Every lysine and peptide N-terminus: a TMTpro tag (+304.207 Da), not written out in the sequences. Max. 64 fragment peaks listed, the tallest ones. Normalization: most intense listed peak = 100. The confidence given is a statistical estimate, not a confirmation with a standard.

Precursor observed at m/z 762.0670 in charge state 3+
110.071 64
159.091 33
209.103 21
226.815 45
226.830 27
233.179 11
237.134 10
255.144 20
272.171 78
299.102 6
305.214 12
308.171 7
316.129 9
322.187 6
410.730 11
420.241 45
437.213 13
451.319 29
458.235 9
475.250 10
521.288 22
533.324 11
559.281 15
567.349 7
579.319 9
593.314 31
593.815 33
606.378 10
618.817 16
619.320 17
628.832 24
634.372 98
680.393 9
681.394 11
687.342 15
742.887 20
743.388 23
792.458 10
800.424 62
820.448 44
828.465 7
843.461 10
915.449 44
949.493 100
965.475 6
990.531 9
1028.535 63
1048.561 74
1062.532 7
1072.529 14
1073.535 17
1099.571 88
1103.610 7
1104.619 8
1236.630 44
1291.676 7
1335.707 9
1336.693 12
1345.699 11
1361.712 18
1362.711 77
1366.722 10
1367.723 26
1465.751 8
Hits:
- DTLWEVHALDLQTGEPR	99%
PTMs: only the fixed ones
Matched intensity: 73%
Bond coverage: 14 of 16
Protein match: UDP-N-acetylenolpyruvoylglucosamine reductase (murB, P61433)
Neutral mass: 2283.179 Da
Stretches of unproven order: G14-E15, P16-R17
Marked peaks: 272.171 y2, 458.235 y4, 559.281 y5, 687.342 y6, 800.424 y7, 915.449 y8, 1028.535 y9, 1099.571 y10, 1236.630 y11, 618.817 y11^2, 1335.707 y12, 420.241 b1, 521.288 b2, 634.372 b3, 820.448 b4, 949.493 b5, 1048.561 b6, 593.314 b7^2, 628.832 b8^2, 742.887 b10^2, 255.144 y2-17, 606.378 a3, 792.458 a4, 209.103 HA internal, 237.134 VH internal, 308.171 VHA internal, 316.129 WE internal, 322.187 HAL internal, 437.213 EVHA internal, 110.071 immonium H, 159.091 immonium W, 305.214 tag ion, 593.815 b7^2 iso1, 619.320 y11^2 iso1, 743.388 b10^2 iso1

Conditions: The biological material was derived from Bdellovibrio bacteriovorus HD100. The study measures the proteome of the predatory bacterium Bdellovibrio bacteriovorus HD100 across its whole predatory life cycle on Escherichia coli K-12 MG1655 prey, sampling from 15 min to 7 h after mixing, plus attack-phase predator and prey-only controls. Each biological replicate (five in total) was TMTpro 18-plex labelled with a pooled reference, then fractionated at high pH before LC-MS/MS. Sample conditions: strain: HD100 and K-12 MG1655; material: cell pellet; genotype: wild type; medium: Ca/HEPES buffer. Enzyme: trypsin. Source instrument: Orbitrap Fusion Lumos.